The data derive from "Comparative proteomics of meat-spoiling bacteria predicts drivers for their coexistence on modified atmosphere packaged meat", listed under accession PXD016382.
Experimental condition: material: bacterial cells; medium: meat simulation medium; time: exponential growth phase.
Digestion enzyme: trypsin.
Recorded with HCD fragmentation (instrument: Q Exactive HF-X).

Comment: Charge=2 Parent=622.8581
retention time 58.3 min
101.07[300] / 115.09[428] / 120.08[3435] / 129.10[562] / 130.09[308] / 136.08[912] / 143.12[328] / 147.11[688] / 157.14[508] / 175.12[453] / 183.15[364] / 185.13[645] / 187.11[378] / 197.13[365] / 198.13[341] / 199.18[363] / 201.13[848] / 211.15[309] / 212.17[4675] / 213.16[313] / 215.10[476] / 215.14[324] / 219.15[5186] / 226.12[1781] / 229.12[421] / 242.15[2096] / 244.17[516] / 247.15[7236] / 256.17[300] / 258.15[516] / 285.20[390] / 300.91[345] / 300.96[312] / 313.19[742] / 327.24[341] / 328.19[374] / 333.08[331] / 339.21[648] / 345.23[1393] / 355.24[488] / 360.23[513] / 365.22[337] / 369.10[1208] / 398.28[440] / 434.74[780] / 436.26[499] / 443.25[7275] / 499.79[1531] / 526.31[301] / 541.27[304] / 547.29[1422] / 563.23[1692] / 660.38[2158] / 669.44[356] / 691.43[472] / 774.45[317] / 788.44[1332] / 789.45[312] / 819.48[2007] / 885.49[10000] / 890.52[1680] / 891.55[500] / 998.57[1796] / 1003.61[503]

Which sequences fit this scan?
FVLPQLSDLGR - 0.99

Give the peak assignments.
885.49 y8, 443.25 y8++, 247.15 b2, 219.15 a2, 120.08 F immonium, 660.38 y6, 242.15 QL internal, 998.57 y9, 226.12 PQ internal, 499.79 y9++, 547.29 y5, 345.23 y3, 788.44 y7, 201.13 LS internal, 434.74 y8-NH3++, 339.21 LPQ internal, 360.23 b3, 175.12 y1, 229.12 DL internal, 183.15 LP-CO internal, 198.13 PQ-CO internal, 213.16 VL internal, 211.15 LP internal, 541.27 PQLSD internal, 101.07 Q immonium

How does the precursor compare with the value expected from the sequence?
Calc. m/z 622.8535, error +7.4 ppm.

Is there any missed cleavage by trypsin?
None.

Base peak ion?
m/z 885.49, ion y8, the last 8 residues (PQLSDLGR), charge 1+.